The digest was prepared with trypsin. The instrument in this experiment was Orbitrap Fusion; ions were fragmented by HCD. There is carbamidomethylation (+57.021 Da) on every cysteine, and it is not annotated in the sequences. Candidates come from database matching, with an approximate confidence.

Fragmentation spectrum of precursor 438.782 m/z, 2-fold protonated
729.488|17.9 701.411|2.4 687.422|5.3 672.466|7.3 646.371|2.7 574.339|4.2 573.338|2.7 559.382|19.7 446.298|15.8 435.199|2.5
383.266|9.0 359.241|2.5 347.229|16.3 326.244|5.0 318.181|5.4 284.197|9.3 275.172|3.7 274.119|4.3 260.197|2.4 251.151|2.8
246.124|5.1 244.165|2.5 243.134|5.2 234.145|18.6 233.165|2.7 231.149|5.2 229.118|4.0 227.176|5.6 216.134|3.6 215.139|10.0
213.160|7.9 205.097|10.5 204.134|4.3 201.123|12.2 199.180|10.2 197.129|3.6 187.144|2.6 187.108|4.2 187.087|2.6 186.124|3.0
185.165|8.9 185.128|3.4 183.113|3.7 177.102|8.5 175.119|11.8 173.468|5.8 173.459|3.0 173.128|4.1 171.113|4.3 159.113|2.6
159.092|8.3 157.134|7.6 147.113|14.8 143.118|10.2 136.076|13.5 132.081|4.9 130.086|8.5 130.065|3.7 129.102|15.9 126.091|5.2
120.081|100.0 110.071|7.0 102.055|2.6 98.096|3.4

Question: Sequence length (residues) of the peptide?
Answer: Number of residues: 8.

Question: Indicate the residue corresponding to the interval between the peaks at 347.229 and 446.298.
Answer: The observed gap, 99.069, agrees with the residue mass of valine (V), 99.068.

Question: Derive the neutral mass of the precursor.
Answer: It comes to 875.549 Da, via (m/z − 1.00728) × 2.

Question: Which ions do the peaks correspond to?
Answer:
- Imm-F, 120.081
- y1-18, 129.102
- y1-17, 130.086
- GI-28 internal, 143.118
- y1, 147.113
- GI internal, 171.113
- IS-28 internal, 173.128
- a2, 177.102
- IS-18 internal, 183.113
- IV-28 internal, 185.165
- b2-18, 187.087
- II-28 internal, 199.180
- IS internal, 201.123
- b2, 205.097
- IV internal, 213.160
- y4-17^2+, 215.139
- y2-18, 216.134
- II internal, 227.176
- y2, 234.145
- GII internal, 284.197
- b3, 318.181
- IIV internal, 326.244
- y3, 347.229
- GIIV internal, 383.266
- y4, 446.298
- y5, 559.382
- y6, 672.466
- y7, 729.488

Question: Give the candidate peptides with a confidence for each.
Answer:
#1 FGIIVISK: 0.99

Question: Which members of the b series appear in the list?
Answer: b2 and b3.

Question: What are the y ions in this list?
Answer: y1, y2, y3, y4, y5, y6 and y7.

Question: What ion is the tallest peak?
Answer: m/z 120.081 = Imm-F; the immonium ion of phenylalanine.